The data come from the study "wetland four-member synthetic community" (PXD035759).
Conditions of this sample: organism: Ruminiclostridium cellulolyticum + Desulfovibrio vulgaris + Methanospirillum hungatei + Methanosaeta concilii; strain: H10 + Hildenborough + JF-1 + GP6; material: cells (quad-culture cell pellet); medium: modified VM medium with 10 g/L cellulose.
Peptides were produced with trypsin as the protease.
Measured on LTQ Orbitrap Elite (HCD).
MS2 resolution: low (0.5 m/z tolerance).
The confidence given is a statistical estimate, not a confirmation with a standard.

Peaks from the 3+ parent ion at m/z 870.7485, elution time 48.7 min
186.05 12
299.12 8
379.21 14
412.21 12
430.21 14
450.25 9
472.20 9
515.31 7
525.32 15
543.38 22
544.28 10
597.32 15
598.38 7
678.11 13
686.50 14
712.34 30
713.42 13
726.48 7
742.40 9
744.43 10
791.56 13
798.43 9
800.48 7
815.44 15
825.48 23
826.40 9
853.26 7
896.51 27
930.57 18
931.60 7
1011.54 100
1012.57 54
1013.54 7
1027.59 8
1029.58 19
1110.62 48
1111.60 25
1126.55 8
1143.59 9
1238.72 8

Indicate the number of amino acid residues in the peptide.
The peptide is 26 residues long.

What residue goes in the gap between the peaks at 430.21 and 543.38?
A residue mass of 113.08, that of leucine or isoleucine (L/I), matches the observed gap of 113.17.

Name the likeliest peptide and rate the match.
1. LSGTALSNADVNGDGQVDALDFATMK: 0.99

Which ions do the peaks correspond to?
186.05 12 ?
299.12 8 y5++
379.21 14 y3
412.21 12 b5-H2O
430.21 14 b5
450.25 9 y4
472.20 9 ?
515.31 7 ?
525.32 15 b6-H2O
543.38 22 b6
544.28 10 b6 M+1
597.32 15 y5
598.38 7 y5 M+1
678.11 13 b15-H2O++
686.50 14 ?
712.34 30 y6
713.42 13 y6 M+1
726.48 7 b8-H2O
742.40 9 ?
744.43 10 b8
791.56 13 y15++ or b17-H2O++
798.43 9 b9-NH3
800.48 7 b17++
815.44 15 b9
825.48 23 y7
826.40 9 y7 M+1
853.26 7 ?
896.51 27 y8
930.57 18 b10
931.60 7 b10 M+1
1011.54 100 y9
1012.57 54 y9 M+1
1013.54 7 ?
1027.59 8 ?
1029.58 19 b11
1110.62 48 y10
1111.60 25 y10 M+1
1126.55 8 ?
1143.59 9 b12
1238.72 8 y11

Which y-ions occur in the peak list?
y3, y4, y5, y6, y7, y8, y9, y10 and y11.

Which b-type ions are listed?
b5, b6, b8, b9, b10, b11, b12 and b17.

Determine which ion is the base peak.
That's y9 at m/z 1011.54, in other words the last 9 residues (DALDFATMK), charge 1+.